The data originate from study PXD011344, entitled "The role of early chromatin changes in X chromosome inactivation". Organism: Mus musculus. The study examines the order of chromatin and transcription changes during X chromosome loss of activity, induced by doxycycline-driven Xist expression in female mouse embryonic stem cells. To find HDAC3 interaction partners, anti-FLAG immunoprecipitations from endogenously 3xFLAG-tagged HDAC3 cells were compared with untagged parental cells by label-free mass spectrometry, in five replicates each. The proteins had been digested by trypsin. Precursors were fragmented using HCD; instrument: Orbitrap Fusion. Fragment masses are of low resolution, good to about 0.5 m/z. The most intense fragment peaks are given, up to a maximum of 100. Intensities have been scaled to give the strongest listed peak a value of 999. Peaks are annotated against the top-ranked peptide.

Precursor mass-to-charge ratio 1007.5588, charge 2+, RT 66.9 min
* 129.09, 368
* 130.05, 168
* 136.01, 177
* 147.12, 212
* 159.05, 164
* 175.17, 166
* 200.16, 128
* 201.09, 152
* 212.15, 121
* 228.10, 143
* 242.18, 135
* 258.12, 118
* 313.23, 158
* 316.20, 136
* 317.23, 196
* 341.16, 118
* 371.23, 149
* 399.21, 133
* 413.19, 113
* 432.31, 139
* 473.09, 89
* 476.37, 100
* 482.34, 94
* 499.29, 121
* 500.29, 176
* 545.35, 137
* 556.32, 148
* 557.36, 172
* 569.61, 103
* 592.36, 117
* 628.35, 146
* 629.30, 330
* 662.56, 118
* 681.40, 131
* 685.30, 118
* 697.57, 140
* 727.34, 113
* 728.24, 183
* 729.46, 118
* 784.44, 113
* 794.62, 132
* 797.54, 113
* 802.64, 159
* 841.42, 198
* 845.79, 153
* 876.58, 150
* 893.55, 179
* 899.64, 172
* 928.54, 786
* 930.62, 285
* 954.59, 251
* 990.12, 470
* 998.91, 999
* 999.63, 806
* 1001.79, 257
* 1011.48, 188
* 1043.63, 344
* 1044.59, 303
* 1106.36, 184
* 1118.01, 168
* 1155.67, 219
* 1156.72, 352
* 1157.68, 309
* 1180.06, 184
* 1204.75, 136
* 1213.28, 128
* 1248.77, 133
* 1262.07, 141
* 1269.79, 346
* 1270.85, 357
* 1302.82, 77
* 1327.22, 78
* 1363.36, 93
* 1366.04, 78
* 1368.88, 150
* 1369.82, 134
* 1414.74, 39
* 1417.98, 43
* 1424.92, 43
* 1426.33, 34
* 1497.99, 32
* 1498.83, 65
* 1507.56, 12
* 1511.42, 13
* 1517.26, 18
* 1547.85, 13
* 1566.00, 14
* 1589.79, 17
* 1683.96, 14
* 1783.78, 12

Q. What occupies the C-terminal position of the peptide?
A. Lysine (K)

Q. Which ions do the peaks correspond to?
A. 147.12 y1 +K, 317.23 y3 +GI, 432.31 y4 +D, 545.35 y5 +L, 930.62 y8 +QEK, 1043.63 y9 +I, 1156.72 y10 +L, 1269.79 y11 +L, 1368.88 y12 +V, 1497.99 y13 +E, 1683.96 y15 +GE, 129.09 y1-H2O, 242.18 y2-H2O, 784.44 y7-H2O, 212.15 b2-H2O, 313.23 b3-H2O, 371.23 b4-NH3, 499.29 b5-H2O, 500.29 b5-NH3, 628.35 b6-H2O, 629.30 b6-NH3, 727.34 b7-H2O, 728.24 b7-NH3, 841.42 b8-NH3, 998.91 precursor-H2O(2+), 1157.68 y10 13C, 1369.82 y12 13C

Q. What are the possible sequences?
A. {"QTTGEEVLLIQEKLDGIK": "99%"}

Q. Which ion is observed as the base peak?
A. What appears at m/z 998.91 is precursor-H2O(2+), namely the whole peptide after loss of water.